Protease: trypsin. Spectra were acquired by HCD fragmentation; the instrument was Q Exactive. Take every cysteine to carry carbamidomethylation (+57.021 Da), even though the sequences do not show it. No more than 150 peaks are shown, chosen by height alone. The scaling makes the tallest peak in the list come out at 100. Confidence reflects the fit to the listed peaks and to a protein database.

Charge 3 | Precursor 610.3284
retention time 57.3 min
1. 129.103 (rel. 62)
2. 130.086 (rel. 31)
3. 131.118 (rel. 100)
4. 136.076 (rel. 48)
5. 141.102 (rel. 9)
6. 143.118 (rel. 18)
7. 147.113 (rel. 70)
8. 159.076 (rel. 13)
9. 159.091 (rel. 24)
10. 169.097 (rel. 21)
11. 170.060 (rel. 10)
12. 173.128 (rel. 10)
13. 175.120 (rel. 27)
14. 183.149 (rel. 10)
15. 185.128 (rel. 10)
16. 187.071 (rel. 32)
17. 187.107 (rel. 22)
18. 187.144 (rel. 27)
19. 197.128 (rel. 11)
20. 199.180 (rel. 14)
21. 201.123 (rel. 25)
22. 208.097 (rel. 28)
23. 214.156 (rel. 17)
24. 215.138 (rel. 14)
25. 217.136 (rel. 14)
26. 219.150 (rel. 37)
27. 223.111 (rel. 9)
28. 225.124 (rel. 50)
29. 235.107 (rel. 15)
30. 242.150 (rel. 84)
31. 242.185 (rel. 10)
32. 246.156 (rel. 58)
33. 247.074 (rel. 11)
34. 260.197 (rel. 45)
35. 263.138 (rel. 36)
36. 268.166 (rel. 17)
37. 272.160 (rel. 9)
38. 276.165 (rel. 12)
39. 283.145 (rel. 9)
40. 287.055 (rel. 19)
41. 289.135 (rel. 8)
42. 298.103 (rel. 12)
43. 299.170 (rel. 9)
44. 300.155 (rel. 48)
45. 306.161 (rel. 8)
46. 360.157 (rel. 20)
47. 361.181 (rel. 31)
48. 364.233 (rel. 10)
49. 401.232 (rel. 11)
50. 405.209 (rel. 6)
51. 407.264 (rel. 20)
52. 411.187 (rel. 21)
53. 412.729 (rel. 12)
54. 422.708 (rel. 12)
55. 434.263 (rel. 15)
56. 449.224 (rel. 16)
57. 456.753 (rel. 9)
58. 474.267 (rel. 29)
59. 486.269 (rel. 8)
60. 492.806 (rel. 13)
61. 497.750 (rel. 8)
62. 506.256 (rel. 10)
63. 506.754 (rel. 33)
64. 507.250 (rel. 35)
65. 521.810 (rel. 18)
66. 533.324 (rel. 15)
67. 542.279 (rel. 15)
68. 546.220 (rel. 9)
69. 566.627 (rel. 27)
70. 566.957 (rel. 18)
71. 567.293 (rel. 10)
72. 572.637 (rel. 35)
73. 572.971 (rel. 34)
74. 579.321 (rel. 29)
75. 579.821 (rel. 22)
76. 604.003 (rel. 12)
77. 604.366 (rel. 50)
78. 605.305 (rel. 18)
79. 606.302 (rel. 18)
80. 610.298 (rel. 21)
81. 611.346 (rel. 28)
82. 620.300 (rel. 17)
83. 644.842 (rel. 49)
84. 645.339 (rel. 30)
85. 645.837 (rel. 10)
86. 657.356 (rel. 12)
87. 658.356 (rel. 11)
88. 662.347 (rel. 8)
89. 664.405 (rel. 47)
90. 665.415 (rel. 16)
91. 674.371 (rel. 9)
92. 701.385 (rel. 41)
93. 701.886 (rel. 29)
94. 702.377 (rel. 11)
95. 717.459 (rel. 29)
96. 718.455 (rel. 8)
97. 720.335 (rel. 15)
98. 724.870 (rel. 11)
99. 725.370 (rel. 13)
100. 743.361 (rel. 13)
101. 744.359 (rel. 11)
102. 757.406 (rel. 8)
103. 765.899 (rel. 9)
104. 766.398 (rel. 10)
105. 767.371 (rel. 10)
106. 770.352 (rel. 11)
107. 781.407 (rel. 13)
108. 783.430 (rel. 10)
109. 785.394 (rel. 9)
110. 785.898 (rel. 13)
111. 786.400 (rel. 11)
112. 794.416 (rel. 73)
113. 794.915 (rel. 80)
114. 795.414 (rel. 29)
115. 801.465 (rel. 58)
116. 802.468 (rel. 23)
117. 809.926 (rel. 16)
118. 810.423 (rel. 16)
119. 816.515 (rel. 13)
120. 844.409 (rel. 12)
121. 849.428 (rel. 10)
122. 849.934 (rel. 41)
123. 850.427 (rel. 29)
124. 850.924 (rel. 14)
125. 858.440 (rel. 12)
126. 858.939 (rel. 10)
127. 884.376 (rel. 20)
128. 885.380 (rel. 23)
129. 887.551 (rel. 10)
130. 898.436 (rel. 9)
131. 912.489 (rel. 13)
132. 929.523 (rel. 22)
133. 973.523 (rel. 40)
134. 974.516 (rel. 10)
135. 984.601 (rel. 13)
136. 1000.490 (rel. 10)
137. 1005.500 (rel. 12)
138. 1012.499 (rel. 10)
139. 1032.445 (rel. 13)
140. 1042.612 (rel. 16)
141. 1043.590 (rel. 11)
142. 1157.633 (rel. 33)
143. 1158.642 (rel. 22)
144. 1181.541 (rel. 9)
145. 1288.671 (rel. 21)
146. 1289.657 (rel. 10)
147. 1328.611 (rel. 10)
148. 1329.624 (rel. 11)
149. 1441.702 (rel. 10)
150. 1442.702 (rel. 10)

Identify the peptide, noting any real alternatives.
LQGELMDLQHGSLFLK [high]

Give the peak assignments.
y1-18 129.103 | y1-17 130.086 | y1 147.113 | a2 214.156 | b2-17 225.124 | b2 242.150 | y2-18 242.185 | y2 260.197 | b3 299.170 | internal GEL 300.155 | internal LMD 360.157 | y7(2+) 401.232 | y3 407.264 | b4-17 411.187 | y8-17(2+) 456.753 | y9(2+) 521.810 | y15(3+) 572.637 | y15(3+) iso1 572.971 | y10(2+) 579.321 | y10(2+) iso1 579.821 | y11(2+) 644.842 | y11(2+) iso1 645.339 | y11(2+) iso2 645.837 | y6 664.405 | y12(2+) 701.385 | y12(2+) iso1 701.886 | y13(2+) 765.899 | y13(2+) iso1 766.398 | b7-17 770.352 | b14(2+) 785.394 | y14-17(2+) 785.898 | y14-17(2+) iso1 786.400 | y14(2+) 794.416 | y14(2+) iso1 794.915 | y14(2+) iso2 795.414 | y7 801.465 | y7 iso1 802.468 | y15-18(2+) 849.428 | y15-17(2+) 849.934 | y15(2+) 858.440 | y15(2+) iso1 858.939 | y8-17 912.489 | y8 929.523 | y9 1042.612 | y10 1157.633 | y10 iso1 1158.642 | y11 1288.671